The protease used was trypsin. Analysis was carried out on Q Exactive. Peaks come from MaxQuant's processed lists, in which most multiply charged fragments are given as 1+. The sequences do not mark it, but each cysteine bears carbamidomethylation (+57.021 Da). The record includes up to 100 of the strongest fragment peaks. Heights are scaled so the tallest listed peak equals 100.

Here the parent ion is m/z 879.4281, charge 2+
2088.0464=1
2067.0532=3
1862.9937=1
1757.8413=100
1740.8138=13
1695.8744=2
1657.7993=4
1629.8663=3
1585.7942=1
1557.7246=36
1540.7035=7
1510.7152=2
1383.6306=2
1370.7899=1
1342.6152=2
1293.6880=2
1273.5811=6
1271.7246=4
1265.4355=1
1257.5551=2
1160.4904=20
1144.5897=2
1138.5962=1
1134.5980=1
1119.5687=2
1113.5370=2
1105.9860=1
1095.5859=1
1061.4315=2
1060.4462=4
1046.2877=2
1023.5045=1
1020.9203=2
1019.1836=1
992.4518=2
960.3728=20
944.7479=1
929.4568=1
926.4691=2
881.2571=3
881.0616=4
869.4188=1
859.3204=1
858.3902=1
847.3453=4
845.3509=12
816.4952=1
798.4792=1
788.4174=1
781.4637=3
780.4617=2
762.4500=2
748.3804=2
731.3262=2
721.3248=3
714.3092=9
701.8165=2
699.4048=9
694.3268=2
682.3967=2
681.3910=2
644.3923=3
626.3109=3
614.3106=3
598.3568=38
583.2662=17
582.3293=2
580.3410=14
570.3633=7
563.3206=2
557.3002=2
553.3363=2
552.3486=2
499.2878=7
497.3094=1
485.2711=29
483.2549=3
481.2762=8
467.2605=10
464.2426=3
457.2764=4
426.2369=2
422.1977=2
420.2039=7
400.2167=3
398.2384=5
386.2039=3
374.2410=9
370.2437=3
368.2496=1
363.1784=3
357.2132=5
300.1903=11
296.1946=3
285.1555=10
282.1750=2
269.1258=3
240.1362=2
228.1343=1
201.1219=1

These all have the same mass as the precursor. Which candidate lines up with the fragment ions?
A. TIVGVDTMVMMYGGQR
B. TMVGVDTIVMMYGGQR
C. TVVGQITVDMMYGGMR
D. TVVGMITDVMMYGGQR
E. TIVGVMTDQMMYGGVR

Choice C (TVVGQITVDMMYGGMR). Matched b and y ion counts: 0 for A, 0 for B, 16 for C, 4 for D and 0 for E.

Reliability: high
Fragment matches:
- y3, 363.1784
- y4, 420.2039
- y5, 583.2662
- y6, 714.3092
- y7, 845.3509
- y8, 960.3728
- y10, 1160.4904
- y11, 1273.5811
- y14, 1557.7246
- b2, 201.1219
- b3, 300.1903
- b4, 357.2132
- b5, 485.2711
- b6, 598.3568
- b7, 699.4048
- b8, 798.4792
- y12-18, 1383.6306
- y13-17^2, 721.3248
- y14-17, 1540.7035
- b5-18, 467.2605
- b6-18, 580.3410
- b7-18, 681.3910
- b8-18, 780.4617
- a5, 457.2764
- a6, 570.3633
- precursor, 1757.8413
- VGQ internal, 285.1555
- VGQI internal, 398.2384
- GQIT internal, 400.2167